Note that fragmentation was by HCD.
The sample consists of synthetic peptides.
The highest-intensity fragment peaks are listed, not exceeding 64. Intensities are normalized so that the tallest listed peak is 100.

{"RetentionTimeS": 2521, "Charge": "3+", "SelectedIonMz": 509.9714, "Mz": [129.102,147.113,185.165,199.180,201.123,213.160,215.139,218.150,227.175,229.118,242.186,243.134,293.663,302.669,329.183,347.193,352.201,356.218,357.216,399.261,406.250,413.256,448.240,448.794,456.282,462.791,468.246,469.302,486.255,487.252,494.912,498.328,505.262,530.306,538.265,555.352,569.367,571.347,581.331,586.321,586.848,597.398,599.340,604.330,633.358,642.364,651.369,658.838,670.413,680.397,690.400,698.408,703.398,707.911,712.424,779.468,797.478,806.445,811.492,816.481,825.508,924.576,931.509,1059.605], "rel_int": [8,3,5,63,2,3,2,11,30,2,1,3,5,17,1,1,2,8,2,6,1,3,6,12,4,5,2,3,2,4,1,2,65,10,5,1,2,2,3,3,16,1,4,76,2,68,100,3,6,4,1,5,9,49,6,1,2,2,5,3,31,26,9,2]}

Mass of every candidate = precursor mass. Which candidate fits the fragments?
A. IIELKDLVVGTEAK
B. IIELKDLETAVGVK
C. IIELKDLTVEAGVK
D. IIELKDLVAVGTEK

Best fit: A
In terms of matched b and y ions, the counts are 25 for A, 17 for B, 17 for C and 21 for D.

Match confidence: 0.99
Identified fragments:
y_12++ 651.369
y_6 604.330
y_12-H2O++ 642.364
y_5 505.262
a_2 199.180
y_13++ 707.911
b_7 825.508
b_2 227.175
b_8 924.576
y_6++ 302.669
y_11++ 586.848
y_2 218.150
y_10++ 530.306
y_9 931.509
y_7 703.398
y_1-H2O 129.102
b_3 356.218
y_4 448.240
b_6 712.424
b_8++ 462.791
internal-LV-CO 185.165
y_6-H2O++ 293.663
y_5-H2O 487.252
internal-KDLV 456.282
b_7++ 413.256
y_8 816.481
internal-IE 243.134
b_4 469.302
internal-LV 213.160
y_1 147.113
y_6-H2O 586.321
internal-LKD 357.216
y_10 1059.605
internal-IE-CO 215.139
internal-DL 229.118
y_7++ 352.201
y_2-NH3 201.123
internal-ELKD 486.255
internal-LK 242.186
y_3-H2O 329.183
y_3 347.193
b_5 597.398